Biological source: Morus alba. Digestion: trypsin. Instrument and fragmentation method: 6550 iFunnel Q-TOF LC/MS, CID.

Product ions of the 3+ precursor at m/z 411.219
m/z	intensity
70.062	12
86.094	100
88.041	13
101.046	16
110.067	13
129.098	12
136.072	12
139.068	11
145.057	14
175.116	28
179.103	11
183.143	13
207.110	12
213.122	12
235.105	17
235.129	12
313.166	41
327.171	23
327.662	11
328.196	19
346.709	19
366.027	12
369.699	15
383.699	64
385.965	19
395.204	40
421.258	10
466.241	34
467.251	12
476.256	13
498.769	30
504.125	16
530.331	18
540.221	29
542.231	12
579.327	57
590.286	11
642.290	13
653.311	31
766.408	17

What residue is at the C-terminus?
Arginine, written R.

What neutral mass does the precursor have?
Evaluating 3 × (m/z − 1.00728) gives 1230.635 Da.

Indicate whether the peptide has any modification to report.
Yes, this peptide has cyclisation to pyroglutamate on the N-terminus.

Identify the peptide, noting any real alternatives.
(pyro)-QPHHGILAYGR (0.90)

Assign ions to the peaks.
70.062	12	unassigned
86.094	100	imm. L/I
88.041	13	unassigned
101.046	16	unassigned
110.067	13	unassigned
129.098	12	unassigned
136.072	12	unassigned
139.068	11	unassigned
145.057	14	unassigned
175.116	28	y1
179.103	11	unassigned
183.143	13	unassigned
207.110	12	unassigned
213.122	12	unassigned
235.105	17	unassigned
235.129	12	unassigned
313.166	41	unassigned
327.171	23	unassigned
327.662	11	unassigned
328.196	19	unassigned
346.709	19	y6(2+)
366.027	12	unassigned
369.699	15	unassigned
383.699	64	b7(2+)
385.965	19	unassigned
395.204	40	y3
421.258	10	HGIL internal
466.241	34	y4
467.251	12	unassigned
476.256	13	unassigned
498.769	30	unassigned
504.125	16	unassigned
530.331	18	unassigned
540.221	29	b5
542.231	12	unassigned
579.327	57	y5
590.286	11	unassigned
642.290	13	unassigned
653.311	31	b6
766.408	17	b7

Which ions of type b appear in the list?
b5, b6 and b7.

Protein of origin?
Poly(RC)-binding protein 1 (L484_024555, W9RHP7, Morus notabilis), residues 313 to 323.

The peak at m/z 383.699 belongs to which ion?
The ion b7(2+) gives the peak at m/z 383.699; it corresponds to the first 7 residues (QPHHGIL), charge 2+.